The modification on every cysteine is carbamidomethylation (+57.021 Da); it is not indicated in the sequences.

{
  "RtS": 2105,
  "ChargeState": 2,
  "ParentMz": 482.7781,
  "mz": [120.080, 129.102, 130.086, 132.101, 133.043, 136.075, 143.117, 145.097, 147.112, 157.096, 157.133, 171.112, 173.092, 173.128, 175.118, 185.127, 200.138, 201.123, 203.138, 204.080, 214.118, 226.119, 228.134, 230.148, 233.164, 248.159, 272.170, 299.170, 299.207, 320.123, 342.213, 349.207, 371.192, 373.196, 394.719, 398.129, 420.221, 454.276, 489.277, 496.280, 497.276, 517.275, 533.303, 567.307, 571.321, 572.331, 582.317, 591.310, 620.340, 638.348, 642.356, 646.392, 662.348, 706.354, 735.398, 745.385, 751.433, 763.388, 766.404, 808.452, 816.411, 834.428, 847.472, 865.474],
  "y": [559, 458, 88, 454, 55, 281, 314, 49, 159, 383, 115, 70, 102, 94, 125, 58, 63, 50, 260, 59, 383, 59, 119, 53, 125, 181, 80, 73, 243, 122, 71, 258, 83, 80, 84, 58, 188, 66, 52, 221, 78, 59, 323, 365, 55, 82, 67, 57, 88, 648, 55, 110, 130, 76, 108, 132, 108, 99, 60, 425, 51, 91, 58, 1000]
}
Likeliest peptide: VGGLAAFTTK [99%]
Theoretical neutral mass: 963.5389 Da; Matched intensity: 55%; Backbone bonds with an ion: 8 of 9; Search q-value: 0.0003; Organism: Caenorhabditis elegans
Identified fragments: 120.080: imm. F; 129.102: a(2); 130.086: y(1)-NH3; 143.117: internal-GL-CO; 147.112: y(1); 157.096: b(2); 157.133: internal-LA-CO; 171.112: internal-GL; 185.127: internal-LA; 214.118: b(3); 228.134: internal-GGL; 230.148: y(2)-H2O; 248.159: y(2); 299.170: internal-GGLA; 349.207: y(3); 567.307: y(5); 620.340: y(6)-H2O; 638.348: y(6); 751.433: y(7); 808.452: y(8); 865.474: y(9)

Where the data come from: Source species: Caenorhabditis elegans. The sample: material: embryos; treatment: heat stress (26 °C); extract: GFP-Trap immunoprecipitation. Digestion protease: trypsin. Spectra were recorded on Orbitrap Exploris 480 using HCD fragmentation.